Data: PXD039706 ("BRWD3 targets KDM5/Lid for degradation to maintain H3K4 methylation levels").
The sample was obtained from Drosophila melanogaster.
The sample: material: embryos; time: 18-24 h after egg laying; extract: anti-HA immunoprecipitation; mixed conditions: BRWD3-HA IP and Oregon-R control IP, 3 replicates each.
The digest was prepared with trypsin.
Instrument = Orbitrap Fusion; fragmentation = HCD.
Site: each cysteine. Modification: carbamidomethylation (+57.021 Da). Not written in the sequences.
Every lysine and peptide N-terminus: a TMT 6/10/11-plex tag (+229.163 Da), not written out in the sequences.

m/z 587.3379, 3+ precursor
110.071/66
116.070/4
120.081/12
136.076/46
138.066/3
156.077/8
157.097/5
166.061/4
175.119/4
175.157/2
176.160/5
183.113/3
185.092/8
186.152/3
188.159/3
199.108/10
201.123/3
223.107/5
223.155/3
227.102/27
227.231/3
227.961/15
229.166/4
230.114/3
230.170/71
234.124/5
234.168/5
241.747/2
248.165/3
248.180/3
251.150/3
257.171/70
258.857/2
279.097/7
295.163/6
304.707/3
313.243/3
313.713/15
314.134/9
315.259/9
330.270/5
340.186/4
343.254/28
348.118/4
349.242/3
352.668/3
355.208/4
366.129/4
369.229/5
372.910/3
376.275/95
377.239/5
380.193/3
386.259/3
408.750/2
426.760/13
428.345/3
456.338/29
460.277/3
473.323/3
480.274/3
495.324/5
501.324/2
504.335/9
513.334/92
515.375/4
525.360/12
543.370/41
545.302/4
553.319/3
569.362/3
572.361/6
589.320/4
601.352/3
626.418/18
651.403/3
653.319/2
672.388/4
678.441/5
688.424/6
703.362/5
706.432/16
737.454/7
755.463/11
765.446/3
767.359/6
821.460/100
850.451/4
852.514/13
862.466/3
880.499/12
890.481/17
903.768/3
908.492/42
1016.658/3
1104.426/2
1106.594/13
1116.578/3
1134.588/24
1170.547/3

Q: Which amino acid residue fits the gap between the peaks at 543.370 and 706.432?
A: Gap of 163.062 observed, consistent with residue mass 163.063 for tyrosine (Y).

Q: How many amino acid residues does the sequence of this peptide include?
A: 11 residues in total.

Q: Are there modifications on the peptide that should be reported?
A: No reportable modification.

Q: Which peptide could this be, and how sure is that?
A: LLSYDSPEIHK
Confidence: very strong

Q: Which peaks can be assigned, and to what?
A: 110.071 imm. H, 136.076 imm. Y, 157.097 SP-28 internal, 183.113 LS-18 internal, 185.092 SP internal, 199.108 PE-28 internal, 201.123 LS internal, 223.155 IH-28 internal, 227.102 PE internal, 230.170 tag ion, 251.150 IH internal, 257.171 y2(2+), 279.097 YD internal, 313.713 y3(2+), 314.134 SPE internal, 315.259 a1, 340.186 PEI internal, 343.254 b1, 348.118 SYD-18 internal, 366.129 SYD internal, 369.229 y4-18(2+), 376.275 y1, 380.193 EIH internal, 426.760 y5(2+), 428.345 a2, 456.338 b2, 495.324 y2-18, 513.334 y2, 515.375 a3, 525.360 b3-18, 543.370 b3, 626.418 y3, 678.441 a4, 688.424 b4-18, 706.432 b4, 737.454 y4-18, 755.463 y4, 821.460 b5, 852.514 y5, 880.499 p(2+), 890.481 b6-18, 908.492 b6, 1106.594 a8, 1116.578 b8-18, 1134.588 b8

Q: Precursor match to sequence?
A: Error -0.2 ppm vs. calculated m/z 587.3380.

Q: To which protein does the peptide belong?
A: P120 catenin (p120ctn, Q7PLI0), residues 275 to 285 (shared; other genes: 1).